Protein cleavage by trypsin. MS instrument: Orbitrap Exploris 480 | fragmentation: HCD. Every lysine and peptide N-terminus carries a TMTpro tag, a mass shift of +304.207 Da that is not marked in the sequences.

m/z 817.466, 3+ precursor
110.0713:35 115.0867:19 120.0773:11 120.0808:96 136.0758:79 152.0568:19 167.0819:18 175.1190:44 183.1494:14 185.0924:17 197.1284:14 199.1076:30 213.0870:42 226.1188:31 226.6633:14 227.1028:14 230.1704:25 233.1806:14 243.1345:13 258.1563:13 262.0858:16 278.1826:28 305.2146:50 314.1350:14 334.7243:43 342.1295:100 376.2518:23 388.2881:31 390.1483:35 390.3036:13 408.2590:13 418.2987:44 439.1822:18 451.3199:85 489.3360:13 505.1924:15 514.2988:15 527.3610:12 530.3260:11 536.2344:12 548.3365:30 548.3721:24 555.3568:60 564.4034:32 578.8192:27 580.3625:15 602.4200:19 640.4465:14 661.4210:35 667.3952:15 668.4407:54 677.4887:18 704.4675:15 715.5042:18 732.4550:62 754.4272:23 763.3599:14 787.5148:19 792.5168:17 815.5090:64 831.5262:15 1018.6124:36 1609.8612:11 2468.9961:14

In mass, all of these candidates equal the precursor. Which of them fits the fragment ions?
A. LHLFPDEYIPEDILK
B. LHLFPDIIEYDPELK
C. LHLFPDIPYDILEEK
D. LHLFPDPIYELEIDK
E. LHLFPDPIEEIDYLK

Final answer: A, LHLFPDEYIPEDILK.

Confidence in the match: 99%
Fragment ions:
342.1295 → internal-PDE
120.0808 → imm. F
451.3199 → y1
136.0758 → imm. Y
815.5090 → b4
555.3568 → b2
668.4407 → b3
305.2146 → tag ion
418.2987 → b1
334.7243 → b3 2+
213.0870 → internal-PD
1018.6124 → y6
110.0713 → imm. H
564.4034 → y2
199.1076 → internal-PE-CO
278.1826 → b2 2+
578.8192 → b7 2+
787.5148 → a4
677.4887 → y3
185.0924 → internal-PD-CO
792.5168 → y4
514.2988 → b6 2+
505.1924 → internal-PDEY
640.4465 → a3
227.1028 → internal-PE
408.2590 → b4 2+
390.3036 → a1
527.3610 → a2